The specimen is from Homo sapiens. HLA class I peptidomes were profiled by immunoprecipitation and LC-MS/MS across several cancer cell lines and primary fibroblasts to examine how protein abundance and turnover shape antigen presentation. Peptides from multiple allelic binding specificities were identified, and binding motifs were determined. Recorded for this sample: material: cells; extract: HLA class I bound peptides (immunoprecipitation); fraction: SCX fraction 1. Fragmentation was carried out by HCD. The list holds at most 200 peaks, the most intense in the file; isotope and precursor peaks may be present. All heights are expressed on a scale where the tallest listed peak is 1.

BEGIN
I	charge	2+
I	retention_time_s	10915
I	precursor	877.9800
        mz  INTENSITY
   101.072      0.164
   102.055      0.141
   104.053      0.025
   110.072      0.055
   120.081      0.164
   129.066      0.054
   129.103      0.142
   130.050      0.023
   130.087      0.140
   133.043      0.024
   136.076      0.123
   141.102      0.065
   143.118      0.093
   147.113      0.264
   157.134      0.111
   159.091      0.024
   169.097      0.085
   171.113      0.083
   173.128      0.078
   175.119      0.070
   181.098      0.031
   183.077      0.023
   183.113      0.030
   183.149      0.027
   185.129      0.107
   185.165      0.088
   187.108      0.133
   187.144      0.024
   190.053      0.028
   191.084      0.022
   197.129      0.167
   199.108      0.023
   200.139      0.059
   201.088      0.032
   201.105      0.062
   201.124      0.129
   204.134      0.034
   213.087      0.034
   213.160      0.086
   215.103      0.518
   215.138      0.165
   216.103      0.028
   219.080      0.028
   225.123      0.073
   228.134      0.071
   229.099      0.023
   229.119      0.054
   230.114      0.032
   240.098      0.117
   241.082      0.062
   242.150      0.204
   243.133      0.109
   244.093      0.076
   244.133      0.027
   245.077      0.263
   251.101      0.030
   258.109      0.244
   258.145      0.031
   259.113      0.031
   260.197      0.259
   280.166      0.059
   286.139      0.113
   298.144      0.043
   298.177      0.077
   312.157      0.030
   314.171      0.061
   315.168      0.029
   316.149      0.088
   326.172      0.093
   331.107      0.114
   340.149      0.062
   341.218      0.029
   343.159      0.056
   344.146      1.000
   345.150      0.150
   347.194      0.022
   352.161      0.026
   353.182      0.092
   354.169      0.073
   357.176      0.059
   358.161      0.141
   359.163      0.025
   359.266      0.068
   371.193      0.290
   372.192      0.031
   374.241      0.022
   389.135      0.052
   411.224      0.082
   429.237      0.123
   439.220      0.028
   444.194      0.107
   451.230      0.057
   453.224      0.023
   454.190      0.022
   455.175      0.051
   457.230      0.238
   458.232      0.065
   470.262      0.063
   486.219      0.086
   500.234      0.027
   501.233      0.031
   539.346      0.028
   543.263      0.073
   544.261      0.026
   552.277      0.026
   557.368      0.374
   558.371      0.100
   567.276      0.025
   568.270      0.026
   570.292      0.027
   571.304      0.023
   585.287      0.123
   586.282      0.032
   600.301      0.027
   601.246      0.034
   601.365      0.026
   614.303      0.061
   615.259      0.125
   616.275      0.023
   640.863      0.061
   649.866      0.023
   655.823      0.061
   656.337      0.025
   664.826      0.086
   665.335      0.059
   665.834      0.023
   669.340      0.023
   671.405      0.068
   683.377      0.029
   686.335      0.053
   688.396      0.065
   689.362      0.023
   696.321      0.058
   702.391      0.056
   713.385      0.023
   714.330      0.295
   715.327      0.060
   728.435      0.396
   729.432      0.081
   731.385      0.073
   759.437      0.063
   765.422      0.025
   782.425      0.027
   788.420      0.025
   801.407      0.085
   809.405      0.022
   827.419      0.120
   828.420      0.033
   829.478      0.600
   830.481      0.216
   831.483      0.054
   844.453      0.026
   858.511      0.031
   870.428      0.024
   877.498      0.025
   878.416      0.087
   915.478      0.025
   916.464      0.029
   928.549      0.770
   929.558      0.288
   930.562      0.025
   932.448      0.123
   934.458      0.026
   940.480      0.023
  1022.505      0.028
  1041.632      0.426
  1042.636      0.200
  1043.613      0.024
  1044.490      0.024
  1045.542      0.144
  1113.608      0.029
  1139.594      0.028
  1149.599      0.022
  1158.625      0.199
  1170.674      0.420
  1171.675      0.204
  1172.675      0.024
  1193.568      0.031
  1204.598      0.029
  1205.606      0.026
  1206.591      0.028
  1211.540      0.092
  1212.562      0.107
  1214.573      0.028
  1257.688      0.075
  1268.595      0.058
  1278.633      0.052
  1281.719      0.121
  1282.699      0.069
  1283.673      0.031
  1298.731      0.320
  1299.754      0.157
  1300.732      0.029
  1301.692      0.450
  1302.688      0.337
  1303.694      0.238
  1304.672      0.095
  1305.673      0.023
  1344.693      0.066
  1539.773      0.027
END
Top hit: VDQ(+0.98)IQEIVTGNPTVIK [0.99]
Elemental formula: C77H131N19O27; Error: -0.4 ppm; Share of listed intensity explained: 60%; From protein: Ras GTPase-activating-like protein IQGAP1 (IQGAP1, P46940); Residues: 1038-1053; Organism: Homo sapiens; Precursor neutral mass: 1753.945 Da
Matched peaks: y(1)+ +K = 147.113; y(2)+ +I = 260.197; y(3)+ +V = 359.266; y(5)+ +PT = 557.368; y(6)+ +N = 671.405; y(7)+ +G = 728.435; y(8)+ +T = 829.478; y(9)+ +V = 928.549; y(10)+ +I = 1041.632; y(11)+ +E = 1170.674; y(12)+ +Q = 1298.731; y(12)++ = 649.866; b(2)+ +VD = 215.103; b(3)+ +Q(+0.98) = 344.146; b(4)+ +I = 457.230; b(5)+ +Q = 585.287; b(6)+ +E = 714.330; b(7)+ +I = 827.419; y(1)-H2O+ = 129.103; y(1)-NH3+ = 130.087; y(12)-H2O++ = 640.863; b(4)-H2O+ = 439.220; b(5)-H2O+ = 567.276; b(6)-H2O+ = 696.321; b(7)-H2O+ = 809.405; b(12)-NH3+ = 1278.633; a(2)+ = 187.108; a(3)+ = 316.149; a(4)+ = 429.237; a(6)+ = 686.335; internal-PT-CO = 171.113; internal-VT-CO = 173.128; internal-PT-H2O = 181.098; internal-VT-H2O = 183.113; internal-IV-CO = 185.165; internal-PT = 199.108; internal-VT = 201.124; internal-IV = 213.160; internal-Q(+0.98)I-CO = 215.138; internal-QE-CO = 230.114; internal-QE-H2O = 240.098; internal-IQ = 242.150; internal-Q(+0.98)I = 243.133; internal-DQ(+0.98) = 245.077; internal-QE = 258.109; internal-VTG = 258.145; internal-PTV-H2O = 280.166; internal-PTV = 298.177; internal-DQ(+0.98)I = 358.161; internal-Q(+0.98)IQ = 371.193; internal-QEIV = 470.262; internal-DQ(+0.98)IQ = 486.219; internal-Q(+0.98)IQE = 500.234; Imm-Q = 101.072; Imm-E = 102.055; internal-QE 13C = 259.113; b(3)+ 13C = 345.150; internal-DQ(+0.98)I 13C = 359.163; b(4)+ 13C = 458.232; y(5)+ 13C = 558.371; b(6)+ 13C = 715.327; y(7)+ 13C = 729.432; b(7)+ 13C = 828.420; y(8)+ 13C = 830.481; y(8)+ 13C2 = 831.483; y(9)+ 13C = 929.558; y(9)+ 13C2 = 930.562; y(10)+ 13C = 1042.636; y(11)+ 13C = 1171.675; y(11)+ 13C2 = 1172.675